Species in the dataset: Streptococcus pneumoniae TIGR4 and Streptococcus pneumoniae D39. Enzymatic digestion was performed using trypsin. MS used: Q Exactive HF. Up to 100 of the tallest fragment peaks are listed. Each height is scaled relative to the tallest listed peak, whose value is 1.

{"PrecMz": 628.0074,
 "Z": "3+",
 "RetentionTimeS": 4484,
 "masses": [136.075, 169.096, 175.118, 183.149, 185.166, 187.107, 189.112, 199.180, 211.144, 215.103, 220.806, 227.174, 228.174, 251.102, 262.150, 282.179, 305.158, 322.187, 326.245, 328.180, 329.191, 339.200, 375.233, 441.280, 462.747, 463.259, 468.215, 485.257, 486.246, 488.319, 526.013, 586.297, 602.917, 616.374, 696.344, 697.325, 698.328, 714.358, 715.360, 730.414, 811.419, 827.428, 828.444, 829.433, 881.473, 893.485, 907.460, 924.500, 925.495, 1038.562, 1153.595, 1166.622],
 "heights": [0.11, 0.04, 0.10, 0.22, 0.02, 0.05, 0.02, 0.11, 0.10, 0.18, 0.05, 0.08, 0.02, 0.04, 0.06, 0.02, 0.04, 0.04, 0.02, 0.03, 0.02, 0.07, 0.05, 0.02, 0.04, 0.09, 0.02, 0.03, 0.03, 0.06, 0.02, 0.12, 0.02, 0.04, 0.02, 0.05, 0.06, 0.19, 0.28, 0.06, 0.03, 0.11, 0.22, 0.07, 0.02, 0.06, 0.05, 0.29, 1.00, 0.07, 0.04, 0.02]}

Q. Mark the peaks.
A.
mz,ion
175.118,y1 +R
262.150,y2 +S
375.233,y3 +I
488.319,y4 +L
616.374,y5 +Q
730.414,y6 +N
893.485,y7 +Y
227.174,b2 +II
326.245,b3 +V
199.180,a2
136.075,immonium Y

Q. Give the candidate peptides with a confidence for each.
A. IIVLDYGSQYNQLISR (0.99)

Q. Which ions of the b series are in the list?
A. b2 and b3.

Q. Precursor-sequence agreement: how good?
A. Calculated m/z: 628.0071; error: +0.4 ppm.